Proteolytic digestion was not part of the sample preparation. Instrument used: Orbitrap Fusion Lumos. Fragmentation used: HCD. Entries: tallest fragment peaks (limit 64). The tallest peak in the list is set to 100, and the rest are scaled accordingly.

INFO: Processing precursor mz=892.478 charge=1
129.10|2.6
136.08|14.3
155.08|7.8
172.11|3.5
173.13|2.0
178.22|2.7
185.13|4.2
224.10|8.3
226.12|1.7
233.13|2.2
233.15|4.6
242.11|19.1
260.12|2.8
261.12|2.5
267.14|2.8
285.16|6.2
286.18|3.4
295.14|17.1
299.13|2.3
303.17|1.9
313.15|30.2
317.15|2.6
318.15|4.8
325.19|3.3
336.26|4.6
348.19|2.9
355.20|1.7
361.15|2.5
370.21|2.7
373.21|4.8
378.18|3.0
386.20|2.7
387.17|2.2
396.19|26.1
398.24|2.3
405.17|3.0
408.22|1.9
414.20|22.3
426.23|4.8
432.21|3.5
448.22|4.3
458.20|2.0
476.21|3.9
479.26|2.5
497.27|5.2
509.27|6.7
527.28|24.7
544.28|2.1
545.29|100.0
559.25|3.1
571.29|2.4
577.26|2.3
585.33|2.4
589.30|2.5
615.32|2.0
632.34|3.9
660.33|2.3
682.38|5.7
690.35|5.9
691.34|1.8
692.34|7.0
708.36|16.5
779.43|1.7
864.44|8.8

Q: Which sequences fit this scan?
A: {"LAYPGSATI": "almost certain, 99%"}

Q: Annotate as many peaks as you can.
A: imm Y = 136.08, b2 = 185.13, int. PGS-H2O = 224.10, y2 = 233.15, int. PGS = 242.11, int. SAT = 260.12, y3-H2O = 286.18, int. PGSA = 313.15, int. GSAT = 317.15, int. YPG = 318.15, b3 = 348.19, y4-H2O = 373.21, int. YPGS = 405.17, int. PGSAT = 414.20, y6-H2O = 527.28, y6 = 545.29, b6-H2O = 571.29, b6 = 589.30, a7 = 632.34, b7 = 660.33, y7-H2O = 690.35, y7 = 708.36

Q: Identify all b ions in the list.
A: b2, b3, b6 and b7.